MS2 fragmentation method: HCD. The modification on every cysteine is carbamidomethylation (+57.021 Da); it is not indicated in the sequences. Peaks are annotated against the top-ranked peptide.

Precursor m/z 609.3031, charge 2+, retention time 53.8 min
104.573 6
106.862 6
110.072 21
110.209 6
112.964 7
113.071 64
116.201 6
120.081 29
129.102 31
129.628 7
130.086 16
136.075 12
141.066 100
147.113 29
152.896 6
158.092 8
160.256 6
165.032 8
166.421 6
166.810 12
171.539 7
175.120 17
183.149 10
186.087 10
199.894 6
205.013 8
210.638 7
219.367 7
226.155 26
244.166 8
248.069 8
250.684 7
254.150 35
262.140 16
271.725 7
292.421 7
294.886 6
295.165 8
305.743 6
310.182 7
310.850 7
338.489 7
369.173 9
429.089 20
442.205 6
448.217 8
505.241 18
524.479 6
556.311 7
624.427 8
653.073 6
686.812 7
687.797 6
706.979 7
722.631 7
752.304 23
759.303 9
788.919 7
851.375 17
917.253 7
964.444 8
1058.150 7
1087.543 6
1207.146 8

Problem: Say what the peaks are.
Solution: 113.07 = a1+ | 129.10 = y1-H2O+ | 130.09 = y1-NH3+ | 141.07 = b1+ | 147.11 = y1+ | 226.16 = a2+ | 248.07 = int SC | 254.15 = b2+ | 262.14 = y2+ | 448.22 = y3+ | 505.24 = y4+ | 752.30 = y6+ | 851.38 = y7+

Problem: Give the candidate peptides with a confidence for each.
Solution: (+43.01)-PIIVSCGWDK (prob. 99%)